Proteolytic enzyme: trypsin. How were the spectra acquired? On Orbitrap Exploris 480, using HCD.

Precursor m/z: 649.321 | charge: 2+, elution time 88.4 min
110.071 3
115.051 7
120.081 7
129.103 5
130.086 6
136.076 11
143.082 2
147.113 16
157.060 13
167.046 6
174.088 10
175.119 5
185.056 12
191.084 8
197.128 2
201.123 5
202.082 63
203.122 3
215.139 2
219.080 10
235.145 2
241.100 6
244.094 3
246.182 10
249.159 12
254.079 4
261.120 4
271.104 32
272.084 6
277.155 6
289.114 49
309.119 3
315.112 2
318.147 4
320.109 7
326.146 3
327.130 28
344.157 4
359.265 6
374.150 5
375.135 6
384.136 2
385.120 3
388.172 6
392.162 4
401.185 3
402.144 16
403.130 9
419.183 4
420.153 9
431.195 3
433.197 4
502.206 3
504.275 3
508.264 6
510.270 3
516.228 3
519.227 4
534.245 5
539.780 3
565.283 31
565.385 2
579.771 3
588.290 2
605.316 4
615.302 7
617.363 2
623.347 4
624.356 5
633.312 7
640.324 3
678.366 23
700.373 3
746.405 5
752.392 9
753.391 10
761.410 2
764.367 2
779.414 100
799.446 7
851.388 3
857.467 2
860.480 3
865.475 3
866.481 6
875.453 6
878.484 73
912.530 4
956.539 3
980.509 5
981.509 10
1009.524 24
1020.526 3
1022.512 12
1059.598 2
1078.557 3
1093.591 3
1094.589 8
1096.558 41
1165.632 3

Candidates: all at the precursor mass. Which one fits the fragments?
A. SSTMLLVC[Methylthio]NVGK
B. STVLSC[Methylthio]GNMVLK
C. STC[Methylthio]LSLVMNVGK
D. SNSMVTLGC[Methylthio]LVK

D, that is, SNSMVTLGC[Methylthio]LVK. b and y ions matched in the spectrum: 2 for A, 2 for B, 1 for C and 14 for D.

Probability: 99%
Ions assigned:
m/z 129.103: y1-18
m/z 130.086: y1-17
m/z 147.113: y1
m/z 174.088: a2
m/z 185.056: b2-17
m/z 191.084: internal SM-28
m/z 197.128: internal TL-18
m/z 201.123: internal VT
m/z 202.082: b2
m/z 215.139: internal TL
m/z 219.080: internal SM
m/z 246.182: y2
m/z 261.120: a3
m/z 271.104: b3-18
m/z 272.084: b3-17
m/z 289.114: b3
m/z 318.147: internal SMV
m/z 320.109: internal LGC[Methylthio]
m/z 359.265: y3
m/z 392.162: a4
m/z 402.144: b4-18
m/z 403.130: b4-17
m/z 420.153: b4
m/z 433.197: internal LGC[Methylthio]L
m/z 508.264: y4
m/z 519.227: b5
m/z 539.780: y10-18^2+
m/z 565.283: y5
m/z 678.366: y6
m/z 761.410: y7-18
m/z 779.414: y7
m/z 860.480: y8-18
m/z 878.484: y8
m/z 1009.524: y9
m/z 1096.558: y10